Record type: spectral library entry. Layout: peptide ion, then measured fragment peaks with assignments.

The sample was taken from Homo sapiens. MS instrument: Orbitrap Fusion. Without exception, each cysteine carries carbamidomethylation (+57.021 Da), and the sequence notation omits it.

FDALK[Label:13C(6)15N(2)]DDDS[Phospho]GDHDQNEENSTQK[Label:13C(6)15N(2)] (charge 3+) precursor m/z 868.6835
334.142: 100 <b3+>, 136.062: 99, 137.117: 69 <y1-H2O+>, 836.034: 64 <prec-H3PO4+++>, 263.104: 63 <b2+>
152.057: 53, 962.381: 42 <y17-H3PO4++>, 312.051: 33, 1030.438: 31 <y18-H3PO4++>, 216.089: 28
120.081: 27 <imm F>, 147.077: 21, 266.161: 20 <y2-NH3+>, 130.050: 20, 155.128: 20 <y1+>
1200.539: 19 <y10+>, 192.077: 19, 957.448: 19 <y8+>, 585.312: 18 <y5+>, 749.331: 18
419.233: 18 <a4+>, 235.109: 18 <a2+>, 397.270: 16, 953.867: 16, 830.028: 16
1085.503: 15 <y9+>, 265.176: 14 <y2-H2O+>, 384.236: 14 <y3+>, 669.303: 13 <y11++>, 283.187: 12 <y2+>
306.051: 12, 687.289: 12, 589.271: 12, 588.770: 12, 1176.527: 11
1201.557: 11 <y10+ M+1>, 1021.434: 11, 748.666: 11, 137.104: 11, 711.799: 11 <b13-H3PO4++ M+1>
714.359: 11 <y6+>, 447.226: 11 <b4+>, 250.095: 11, 471.268: 11 <y4+>, 241.083: 11
961.392: 11 <b17-H3PO4++>, 1068.478: 11 <y9-NH3+>, 227.104: 10, 928.422: 10 <b8+>, 258.110: 10
847.347: 10 <y15-H3PO4++>, 1087.981: 10, 217.096: 9, 904.874: 9 <y16-H3PO4++>, 835.706: 9
344.078: 9, 1169.513: 9, 711.296: 9 <b13-H3PO4++>, 1111.521: 9, 787.338: 9
843.401: 9 <y7+>, 1175.556: 9, 232.084: 9, 1011.365: 9 <y17++>, 789.847: 9
825.023: 9, 1061.007: 9, 698.366: 8 <b6+>, 653.782: 8 <b12-H3PO4++>, 820.363: 8
905.363: 8 <y16-H3PO4++ M+1>, 787.018: 8, 824.357: 8, 173.494: 8, 1018.902: 8
250.200: 7 <LK[Label:13C(6)15N(2)] internal>, 755.331: 7 <y13++>, 775.334: 7 <b14-H3PO4++>, 945.359: 7, 1086.982: 7 <y19-H3PO4++>
781.330: 7 <y20+++>, 895.860: 7, 157.134: 7 <AL-CO internal>, 588.267: 7, 248.149: 7
1160.510: 7, 896.847: 7, 1171.517: 6, 813.398: 6 <b7+>, 185.129: 6 <AL internal>
1170.487: 6, 166.053: 6, 814.375: 6, 897.366: 6, 760.282: 6 <b13++>
723.274: 6, 953.368: 6, 724.983: 6, 1113.981: 6, 1013.430: 6
Posterior probability: 99%